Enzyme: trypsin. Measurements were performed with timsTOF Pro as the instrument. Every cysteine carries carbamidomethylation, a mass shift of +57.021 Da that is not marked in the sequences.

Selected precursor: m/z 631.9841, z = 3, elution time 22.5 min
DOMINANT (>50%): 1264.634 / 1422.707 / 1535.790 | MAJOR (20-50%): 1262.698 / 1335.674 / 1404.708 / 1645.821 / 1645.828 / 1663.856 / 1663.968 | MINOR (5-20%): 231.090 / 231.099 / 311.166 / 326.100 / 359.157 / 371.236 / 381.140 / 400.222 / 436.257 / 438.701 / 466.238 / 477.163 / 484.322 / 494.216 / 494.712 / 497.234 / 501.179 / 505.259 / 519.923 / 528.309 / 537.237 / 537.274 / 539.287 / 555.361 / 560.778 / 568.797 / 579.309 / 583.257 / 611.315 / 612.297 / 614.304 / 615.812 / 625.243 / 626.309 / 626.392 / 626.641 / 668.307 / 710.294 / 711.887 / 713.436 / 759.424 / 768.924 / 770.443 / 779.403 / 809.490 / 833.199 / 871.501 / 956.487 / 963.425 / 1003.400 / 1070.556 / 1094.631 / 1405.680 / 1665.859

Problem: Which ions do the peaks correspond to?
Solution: 1422.707 [y15]; 1264.634 [y13]; 1535.790 [y16]; 1663.856 [y17]; 1645.828 [y17-H2O]; 1335.674 [y14]; 1404.708 [y15-H2O]; 626.641 [prec-NH3+++ 13C]; 626.392 [y6]; 555.361 [y5]; 359.157 [b3]; 713.436 [y7]; 371.236 [y3]; 1405.680 [y15-NH3]; 1070.556 [y11]; 626.309 [prec-NH3+++]; 231.099 [b2]; 770.443 [y8]; 612.297 [b6-H2O]; 484.322 [y4]; 400.222 [internal QISA]

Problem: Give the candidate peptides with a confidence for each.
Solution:
- TEQISAGHADNGSAAIPVR [secure, 99%]

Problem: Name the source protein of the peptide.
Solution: TonB-dependent receptor (CCNA_01189, A0A0H3C7B9), residues 676 to 694.

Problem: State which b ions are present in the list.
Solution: b2 and b3.

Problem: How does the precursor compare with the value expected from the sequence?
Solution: The error is -1.9 ppm relative to the theoretical m/z of 631.9853.

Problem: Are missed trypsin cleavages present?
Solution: Zero.